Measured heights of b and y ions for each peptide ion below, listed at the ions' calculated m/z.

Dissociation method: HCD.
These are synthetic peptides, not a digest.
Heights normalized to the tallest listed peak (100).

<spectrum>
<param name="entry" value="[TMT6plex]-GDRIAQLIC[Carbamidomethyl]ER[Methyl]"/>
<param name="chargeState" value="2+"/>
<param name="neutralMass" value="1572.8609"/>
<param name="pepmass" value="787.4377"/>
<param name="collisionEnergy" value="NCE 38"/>
<mz>189.135 318.177 371.724 402.219 435.753 478.208 492.295 548.837 558.320 586.832 591.292 628.853 644.346 693.374 742.441 832.435 903.472 1016.556 1096.668 1385.741</mz>
<intensity>100 7 4 28 10 4 17 17 16 59 5 12 6 24 16 5 11 13 11 16</intensity>
<ion>"y1+" "y2+" "b5++" "b2+" "b6++" "y3+" "b7++" "b8++" "b3+" "y9++" "y4+" "b9++" "y10++" "b10++" "b5+" "y6+" "y7+" "y8+" "b8+" "b10+"</ion>
</spectrum>

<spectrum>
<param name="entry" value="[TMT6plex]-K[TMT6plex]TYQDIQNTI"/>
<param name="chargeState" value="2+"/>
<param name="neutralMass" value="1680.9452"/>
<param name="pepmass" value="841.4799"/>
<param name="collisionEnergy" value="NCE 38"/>
<mz>233.150 547.816 587.428 604.358 668.387 688.476 725.409 775.933 851.539 979.598 1094.625 1207.709 1335.767</mz>
<intensity>4 100 5 15 22 2 12 2 2 2 14 3 2</intensity>
<ion>"y2+" "b5++" "b1+" "b6++" "b7++" "b2+" "b8++" "b9++" "b3+" "b4+" "b5+" "b6+" "b7+"</ion>
</spectrum>

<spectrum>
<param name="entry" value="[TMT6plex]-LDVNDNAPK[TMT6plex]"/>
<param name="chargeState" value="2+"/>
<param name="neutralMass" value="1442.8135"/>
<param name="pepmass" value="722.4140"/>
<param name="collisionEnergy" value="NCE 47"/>
<mz>343.254 376.276 458.281 473.328 544.366 557.350 658.409 671.393 773.435 786.419 887.478 900.462 971.500 986.547</mz>
<intensity>24 38 100 94 12 13 13 12 3 48 3 28 7 3</intensity>
<ion>"b1+" "y1+" "b2+" "y2+" "y3+" "b3+" "y4+" "b4+" "y5+" "b5+" "y6+" "b6+" "b7+" "y7+"</ion>
</spectrum>

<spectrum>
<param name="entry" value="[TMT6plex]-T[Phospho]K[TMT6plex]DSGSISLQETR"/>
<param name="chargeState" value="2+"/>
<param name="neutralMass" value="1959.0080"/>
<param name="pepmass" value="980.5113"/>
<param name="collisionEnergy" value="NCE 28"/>
<mz>175.119 276.167 411.184 533.268 646.352 733.384 775.423 778.410 846.468 883.469 990.521 1077.553 1192.580 1549.838</mz>
<intensity>31 88 30 12 8 16 88 7 19 52 17 100 10 11</intensity>
<ion>"y1+" "y2+" "b1+" "y4+" "y5+" "y6+" "y12++" "b10++" "y7+" "b3+" "y9+" "y10+" "y11+" "y12+"</ion>
</spectrum>

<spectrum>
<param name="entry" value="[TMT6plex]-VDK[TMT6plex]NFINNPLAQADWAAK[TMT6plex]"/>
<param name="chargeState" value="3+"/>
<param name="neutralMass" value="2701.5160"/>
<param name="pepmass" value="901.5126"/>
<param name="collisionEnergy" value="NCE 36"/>
<mz>329.239 376.276 401.265 410.232 444.266 447.313 458.287 518.350 531.821 588.363 645.385 650.367 702.406 704.429 750.932 807.474 819.456 842.993 890.493 907.022 915.566 1000.054 1018.552 1062.635 1089.589 1175.719 1202.673 1289.762 1299.726 1403.805</mz>
<intensity>7 40 2 5 19 48 12 47 36 21 42 1 100 43 20 13 19 6 20 2 6 1 10 5 12 3 3 3 3 4</intensity>
<ion>"b1+" "y1+" "b3++" "y5++" "b2+" "y2+" "b4++" "y3+" "b5++" "b6++" "b7++" "y10++" "b8++" "y4+" "b9++" "b10++" "y5+" "b11++" "y6+" "b12++" "b4+" "b14++" "y7+" "b5+" "y8+" "b6+" "y9+" "b7+" "y10+" "b8+"</ion>
</spectrum>

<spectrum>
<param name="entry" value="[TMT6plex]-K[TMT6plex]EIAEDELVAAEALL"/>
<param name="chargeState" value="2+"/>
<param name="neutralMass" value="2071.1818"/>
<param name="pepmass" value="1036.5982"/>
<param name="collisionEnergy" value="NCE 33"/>
<mz>245.186 587.428 637.356 693.898 716.471 743.432 778.950 814.469 829.555 878.990 900.592 914.509 1029.635 1144.661 1273.704 1386.788 1485.856 1556.894</mz>
<intensity>4 2 49 100 2 99 85 37 2 38 1 15 1 3 3 4 3 1</intensity>
<ion>"y2+" "b1+" "b7++" "b8++" "b2+" "b9++" "b10++" "b11++" "b3+" "b12++" "b4+" "b13++" "b5+" "b6+" "b7+" "b8+" "b9+" "b10+"</ion>
</spectrum>